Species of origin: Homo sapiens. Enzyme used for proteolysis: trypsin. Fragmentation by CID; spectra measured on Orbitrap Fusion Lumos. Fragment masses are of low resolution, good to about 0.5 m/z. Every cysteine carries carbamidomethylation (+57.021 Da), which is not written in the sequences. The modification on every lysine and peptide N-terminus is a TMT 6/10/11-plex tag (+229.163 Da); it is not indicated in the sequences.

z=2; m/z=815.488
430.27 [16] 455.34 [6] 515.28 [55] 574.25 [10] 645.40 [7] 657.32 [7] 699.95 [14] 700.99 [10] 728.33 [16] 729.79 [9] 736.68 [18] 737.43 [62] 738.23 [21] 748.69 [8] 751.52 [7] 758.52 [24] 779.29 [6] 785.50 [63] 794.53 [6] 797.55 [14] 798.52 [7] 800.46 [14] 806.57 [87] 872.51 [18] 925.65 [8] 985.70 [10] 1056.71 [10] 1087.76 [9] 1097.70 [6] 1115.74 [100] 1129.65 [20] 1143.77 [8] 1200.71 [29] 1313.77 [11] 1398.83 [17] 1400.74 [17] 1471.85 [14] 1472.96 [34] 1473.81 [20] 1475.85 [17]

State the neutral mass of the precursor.
The calculation (m/z − 1.00728) × 2 returns 1628.961 Da.

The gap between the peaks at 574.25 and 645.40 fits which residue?
Delta = 71.15; match: alanine (A) (residue mass 71.04).

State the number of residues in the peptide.
Number of residues: 12.

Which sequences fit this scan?
SLGSALKPGEGR (secure, 99%)

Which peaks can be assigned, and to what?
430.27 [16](b2) 455.34 [6](?) 515.28 [55](y5) 574.25 [10](b4) 645.40 [7](b5) 657.32 [7](y11^2+) 699.95 [14](b10^2+) 700.99 [10](?) 728.33 [16](?) 729.79 [9](?) 736.68 [18](?) 737.43 [62](?) 738.23 [21](?) 748.69 [8](?) 751.52 [7](?) 758.52 [24](b6) 779.29 [6](?) 785.50 [63](?) 794.53 [6](?) 797.55 [14](?) 798.52 [7](?) 800.46 [14](?) 806.57 [87](precursor-H2O^2+) 872.51 [18](y6) 925.65 [8](?) 985.70 [10](y7) 1056.71 [10](y8) 1087.76 [9](a7) 1097.70 [6](b7-H2O) 1115.74 [100](b7) 1129.65 [20](?) 1143.77 [8](y9) 1200.71 [29](y10) 1313.77 [11](y11) 1398.83 [17](b10) 1400.74 [17](?) 1471.85 [14](?) 1472.96 [34](?) 1473.81 [20](?) 1475.85 [17](?)

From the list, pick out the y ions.
y5, y6, y7, y8, y9, y10 and y11.

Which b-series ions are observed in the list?
b2, b4, b5, b6, b7 and b10.